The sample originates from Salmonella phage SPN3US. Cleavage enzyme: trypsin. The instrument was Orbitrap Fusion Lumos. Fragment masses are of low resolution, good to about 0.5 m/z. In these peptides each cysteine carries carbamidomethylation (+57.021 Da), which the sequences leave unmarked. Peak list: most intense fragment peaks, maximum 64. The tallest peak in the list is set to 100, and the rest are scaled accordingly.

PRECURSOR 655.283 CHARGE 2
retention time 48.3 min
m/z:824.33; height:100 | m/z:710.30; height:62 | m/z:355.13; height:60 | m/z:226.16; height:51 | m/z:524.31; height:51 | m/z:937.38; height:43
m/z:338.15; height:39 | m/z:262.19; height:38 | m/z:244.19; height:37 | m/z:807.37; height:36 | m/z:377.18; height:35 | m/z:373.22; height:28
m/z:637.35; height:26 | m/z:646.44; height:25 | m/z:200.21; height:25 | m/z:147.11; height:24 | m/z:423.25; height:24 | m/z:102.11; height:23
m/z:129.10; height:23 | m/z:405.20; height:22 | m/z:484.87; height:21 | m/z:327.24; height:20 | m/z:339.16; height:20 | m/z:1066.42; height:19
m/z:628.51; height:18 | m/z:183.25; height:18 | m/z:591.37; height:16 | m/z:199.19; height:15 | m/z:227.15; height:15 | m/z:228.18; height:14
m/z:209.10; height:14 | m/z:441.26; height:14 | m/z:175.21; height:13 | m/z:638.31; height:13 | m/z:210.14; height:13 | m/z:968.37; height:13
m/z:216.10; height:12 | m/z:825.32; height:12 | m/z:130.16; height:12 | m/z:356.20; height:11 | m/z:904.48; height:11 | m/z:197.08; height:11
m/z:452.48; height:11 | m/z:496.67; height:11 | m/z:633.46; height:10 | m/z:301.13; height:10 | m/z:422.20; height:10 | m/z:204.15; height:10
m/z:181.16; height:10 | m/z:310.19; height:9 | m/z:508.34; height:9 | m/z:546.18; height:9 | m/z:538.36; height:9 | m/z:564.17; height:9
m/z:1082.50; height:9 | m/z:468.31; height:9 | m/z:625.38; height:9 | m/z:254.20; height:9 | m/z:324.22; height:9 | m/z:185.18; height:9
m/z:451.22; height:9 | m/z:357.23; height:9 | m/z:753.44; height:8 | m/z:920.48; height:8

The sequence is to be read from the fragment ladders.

Precursor (2+) at m/z 655.283: neutral mass 1308.551 Da.

Beginning at water plus a proton (19.018), read the y ions from the C-terminus:
y1 147.11: +128.09 = K/Q
y2 262.19: +115.08 = D
y3 377.18: +114.99 = D
y4 524.31: +147.13 = F
y 710.30: +185.99 = a gap that may be W, or A + D, or E + G, or S + V (this step gives no order)
y 824.33: +114.03 = N
y 937.38: +113.05 = L/I
y 1066.42: +129.04 = E
Beyond the last y ion, up to the whole peptide (MH+): 243.14 = a gap that may be D + K/Q, or E + N, or G + W, or R + S (this step gives no order)

b series, read from the N-terminus, beginning at a proton (1.007):
b2 244.19: +243.18 = a gap that may be D + K/Q, or E + N, or G + W, or R + S (this step gives no order)
b3 373.22: +129.03 = E

These steps get as far as [gap 243.18]ELN[gap 185.99]FDD(K/Q), leaving the gaps open. I and L are not distinguished.

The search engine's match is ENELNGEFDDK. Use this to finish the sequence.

Gap 243.18 -> EN (243.086)
Gap 185.99 -> GE (186.064)
Whole peptide: calculated 1308.547 Da, measured 1308.551.

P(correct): 99%
Fragment ions:
y(1)	147.11
y(2)	262.19
y(3)	377.18
y(4)	524.31
y(5)++	327.24
y(6)	710.30
y(7)	824.33
y(8)	937.38
y(9)	1066.42
b(2)	244.19
b(3)	373.22
y(1)-H2O	129.10
y(7)-NH3	807.37
b(2)-H2O	226.16
b(3)-H2O	355.13
b(4)-H2O	468.31
a(1)	102.11
a(2)	216.10
p-H2O++	646.44
y(7) iso1	825.32